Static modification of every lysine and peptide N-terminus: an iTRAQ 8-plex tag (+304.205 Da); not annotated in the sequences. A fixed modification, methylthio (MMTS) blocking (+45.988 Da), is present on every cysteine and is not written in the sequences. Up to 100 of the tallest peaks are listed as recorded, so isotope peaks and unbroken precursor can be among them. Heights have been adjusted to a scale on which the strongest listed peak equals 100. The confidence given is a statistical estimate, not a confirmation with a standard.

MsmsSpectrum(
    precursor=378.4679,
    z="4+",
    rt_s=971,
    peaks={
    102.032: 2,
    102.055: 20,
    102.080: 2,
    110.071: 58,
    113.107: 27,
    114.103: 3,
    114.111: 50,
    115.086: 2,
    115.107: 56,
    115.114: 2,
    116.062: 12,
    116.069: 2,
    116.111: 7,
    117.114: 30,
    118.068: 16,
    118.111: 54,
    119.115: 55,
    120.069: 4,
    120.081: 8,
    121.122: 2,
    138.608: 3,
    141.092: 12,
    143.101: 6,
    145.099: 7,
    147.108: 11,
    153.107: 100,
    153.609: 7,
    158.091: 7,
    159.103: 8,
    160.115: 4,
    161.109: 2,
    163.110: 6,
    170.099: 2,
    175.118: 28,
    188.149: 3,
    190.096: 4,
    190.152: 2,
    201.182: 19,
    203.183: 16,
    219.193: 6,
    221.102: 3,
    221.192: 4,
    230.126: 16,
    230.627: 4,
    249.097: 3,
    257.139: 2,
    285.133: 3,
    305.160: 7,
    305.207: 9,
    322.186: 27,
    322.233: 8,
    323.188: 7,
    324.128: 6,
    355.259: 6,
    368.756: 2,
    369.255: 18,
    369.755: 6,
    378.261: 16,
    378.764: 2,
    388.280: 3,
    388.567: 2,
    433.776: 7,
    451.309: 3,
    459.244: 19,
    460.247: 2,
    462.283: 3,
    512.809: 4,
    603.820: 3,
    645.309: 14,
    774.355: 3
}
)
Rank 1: KEGEHFR
Match confidence: very high
Molecular formula: C53[13C]14H107N19[15N]2O18; Share of listed intensity explained: 62%; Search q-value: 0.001
Explained peaks:
- E immonium, 102.055
- H immonium, 110.071
- tag reporter, 113.107
- tag reporter, 114.103
- tag reporter, 114.111
- tag reporter, 115.107
- tag reporter, 115.114
- tag reporter, 116.111
- tag reporter, 117.114
- tag reporter, 118.111
- tag reporter, 119.115
- tag reporter, 121.122
- y1-17, 158.091
- y1, 175.118
- y3^2+, 230.126
- y3^2+ iso1, 230.627
- int. HF-28, 257.139
- int. HF, 285.133
- y2-17, 305.160
- y2, 322.186
- y2 iso1, 323.188
- int. GEH, 324.128
- b1^2+, 369.255
- b1^2+ iso1, 369.755
- b2^2+, 433.776
- y3, 459.244
- y3 iso1, 460.247
- b3^2+, 462.283
- y5, 645.309
- y6, 774.355

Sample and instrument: This sample is of Trichinella pseudospiralis origin. The peptides come from proteins digested with trypsin. Instrument: Q Exactive.